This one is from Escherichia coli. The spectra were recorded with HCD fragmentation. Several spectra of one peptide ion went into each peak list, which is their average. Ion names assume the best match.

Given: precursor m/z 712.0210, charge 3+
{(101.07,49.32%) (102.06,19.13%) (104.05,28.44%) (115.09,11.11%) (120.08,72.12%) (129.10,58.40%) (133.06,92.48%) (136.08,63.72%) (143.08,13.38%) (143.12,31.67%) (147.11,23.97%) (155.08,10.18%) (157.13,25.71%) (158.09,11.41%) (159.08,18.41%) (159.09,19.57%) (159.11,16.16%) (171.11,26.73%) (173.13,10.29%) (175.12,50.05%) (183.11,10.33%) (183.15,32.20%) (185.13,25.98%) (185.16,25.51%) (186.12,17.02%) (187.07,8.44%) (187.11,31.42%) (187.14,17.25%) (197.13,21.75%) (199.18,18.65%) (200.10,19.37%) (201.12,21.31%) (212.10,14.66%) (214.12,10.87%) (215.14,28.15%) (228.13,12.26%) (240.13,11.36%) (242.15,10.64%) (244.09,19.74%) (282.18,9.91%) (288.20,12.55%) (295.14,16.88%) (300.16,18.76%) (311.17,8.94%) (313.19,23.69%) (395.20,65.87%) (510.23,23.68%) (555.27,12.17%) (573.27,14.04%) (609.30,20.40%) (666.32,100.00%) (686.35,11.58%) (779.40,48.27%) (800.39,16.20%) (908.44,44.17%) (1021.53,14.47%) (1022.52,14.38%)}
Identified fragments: 101.07 immonium Q, 102.06 immonium E, 104.05 immonium M, 136.08 immonium Y, 157.13 a2, 158.09 y1-NH3, 175.12 y1, 185.13 b2, 212.10 internal PGG, 300.16 internal ELG, 313.19 b3, 395.20 y3, 510.23 y4, 555.27 internal PGGTLE, 573.27 b5, 609.30 y5, 666.32 y6, 686.35 b6, 779.40 y7, 908.44 y8, 1021.53 y9, 1022.52 y9 M+1
Best hit: LAQMEIN[Deamidated]PGGTLELGVDYGR (99%)
Explained intensity: 47%; Backbone bonds with an ion: 12 of 19; Residues the ladder does not order: L1-A2, M4-E5, N7-T11, Y18-G19